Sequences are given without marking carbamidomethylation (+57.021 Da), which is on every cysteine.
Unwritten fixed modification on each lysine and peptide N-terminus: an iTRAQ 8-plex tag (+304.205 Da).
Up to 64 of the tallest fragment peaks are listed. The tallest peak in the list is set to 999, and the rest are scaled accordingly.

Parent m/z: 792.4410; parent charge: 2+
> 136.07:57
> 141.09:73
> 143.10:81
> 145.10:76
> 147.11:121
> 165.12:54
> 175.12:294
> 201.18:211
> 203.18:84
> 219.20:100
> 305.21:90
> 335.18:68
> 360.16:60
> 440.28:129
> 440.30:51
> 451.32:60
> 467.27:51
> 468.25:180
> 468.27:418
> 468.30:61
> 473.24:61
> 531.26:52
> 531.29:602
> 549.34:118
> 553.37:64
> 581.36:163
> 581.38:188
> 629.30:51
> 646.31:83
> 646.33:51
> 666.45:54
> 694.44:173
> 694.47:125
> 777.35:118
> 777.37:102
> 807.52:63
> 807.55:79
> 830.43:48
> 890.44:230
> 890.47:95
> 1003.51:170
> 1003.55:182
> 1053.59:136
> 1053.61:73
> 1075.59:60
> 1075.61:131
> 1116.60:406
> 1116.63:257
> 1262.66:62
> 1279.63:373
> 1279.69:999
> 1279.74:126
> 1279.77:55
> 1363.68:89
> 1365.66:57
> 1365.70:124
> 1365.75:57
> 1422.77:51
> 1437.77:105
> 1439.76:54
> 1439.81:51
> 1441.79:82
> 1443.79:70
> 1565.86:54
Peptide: YLLLMDLQDR (0.99)
Modified residues: only the fixed ones
Chemical formula: C64[13C]7H118N17[15N]O20S
Mass error: -1.3 ppm
Share of listed intensity explained: 37%
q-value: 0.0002
Protein: Malic enzyme (ME1, A0ABI7X4M8)
Residues: 84-93
Taxon: Felis catus
Observed mass: 1582.867 Da
Peaks accounted for:
> 136.07:57 [immonium Y]
> 141.09:73 [none]
> 143.10:81 [none]
> 145.10:76 [none]
> 147.11:121 [none]
> 165.12:54 [none]
> 175.12:294 [y1]
> 201.18:211 [none]
> 203.18:84 [none]
> 219.20:100 [none]
> 305.21:90 [none]
> 335.18:68 [none]
> 360.16:60 [int LMD]
> 440.28:129 [a1]
> 440.30:51 [none]
> 451.32:60 [none]
> 467.27:51 [none]
> 468.25:180 [none]
> 468.27:418 [b1]
> 468.30:61 [none]
> 473.24:61 [none]
> 531.26:52 [none]
> 531.29:602 [y4]
> 549.34:118 [none]
> 553.37:64 [a2]
> 581.36:163 [b2]
> 581.38:188 [none]
> 629.30:51 [none]
> 646.31:83 [y5]
> 646.33:51 [none]
> 666.45:54 [a3]
> 694.44:173 [b3]
> 694.47:125 [none]
> 777.35:118 [y6]
> 777.37:102 [none]
> 807.52:63 [b4]
> 807.55:79 [none]
> 830.43:48 [none]
> 890.44:230 [y7]
> 890.47:95 [none]
> 1003.51:170 [y8]
> 1003.55:182 [none]
> 1053.59:136 [b6]
> 1053.61:73 [none]
> 1075.59:60 [none]
> 1075.61:131 [none]
> 1116.60:406 [y9]
> 1116.63:257 [none]
> 1262.66:62 [none]
> 1279.63:373 [none]
> 1279.69:999 [none]
> 1279.74:126 [none]
> 1279.77:55 [none]
> 1363.68:89 [none]
> 1365.66:57 [none]
> 1365.70:124 [none]
> 1365.75:57 [none]
> 1422.77:51 [none]
> 1437.77:105 [none]
> 1439.76:54 [none]
> 1439.81:51 [none]
> 1441.79:82 [none]
> 1443.79:70 [none]
> 1565.86:54 [none]

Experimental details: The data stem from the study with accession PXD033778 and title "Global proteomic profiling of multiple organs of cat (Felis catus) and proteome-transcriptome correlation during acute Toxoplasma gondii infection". The sample was obtained from Felis catus. Conditions of this sample: time: 7 days post-infection. Proteolytic enzyme: trypsin. Measurements were performed with TripleTOF 5600 as the instrument.